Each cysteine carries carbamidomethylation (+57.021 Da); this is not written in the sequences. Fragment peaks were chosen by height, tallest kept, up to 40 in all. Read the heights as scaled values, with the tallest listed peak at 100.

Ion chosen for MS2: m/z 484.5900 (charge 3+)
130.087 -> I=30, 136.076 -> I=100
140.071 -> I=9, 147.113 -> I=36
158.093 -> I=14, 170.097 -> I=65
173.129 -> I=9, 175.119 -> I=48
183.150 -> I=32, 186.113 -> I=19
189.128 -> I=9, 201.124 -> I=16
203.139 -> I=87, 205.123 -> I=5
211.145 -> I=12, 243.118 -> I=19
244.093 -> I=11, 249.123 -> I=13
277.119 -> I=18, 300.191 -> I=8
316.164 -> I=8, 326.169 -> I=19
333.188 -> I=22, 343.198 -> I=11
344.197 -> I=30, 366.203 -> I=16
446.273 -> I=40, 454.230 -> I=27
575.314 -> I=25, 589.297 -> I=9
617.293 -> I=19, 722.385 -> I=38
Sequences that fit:
#1 PIDQYIFELSAR (confidence 99%)
Modifications: none
Molecular formula: C67H102N16O20
Calculated mass: 1450.7456 Da
Mass error: +1.7 ppm
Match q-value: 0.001
Neutral mass: 1450.748 Da
Order not shown by the fragments: P1-I2, S10-A11
Marked peaks: {"175.119": "y1 +R", "333.188": "y3 +SA", "446.273": "y4 +L", "575.314": "y5 +E", "722.385": "y6 +F", "211.145": "b2 +PI", "326.169": "b3 +D", "454.230": "b4 +Q", "617.293": "b5 +Y", "158.093": "y1-NH3", "316.164": "y3-NH3", "183.150": "a2", "589.297": "a5", "173.129": "internal-LS-CO", "201.124": "internal-LS", "244.093": "internal-DQ", "249.123": "internal-FE-CO", "277.119": "internal-FE", "136.076": "imm(Y)"}

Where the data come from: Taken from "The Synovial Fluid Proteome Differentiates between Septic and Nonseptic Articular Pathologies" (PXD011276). The sample material stems from Equus caballus. Conditions of this sample: material: synovial fluid; health: healthy; collection: post mortem, abattoir; extract: ProteoMiner low-abundance protein enrichment, on-bead tryptic digest. Protease for the digest: trypsin. Spectra from Q Exactive.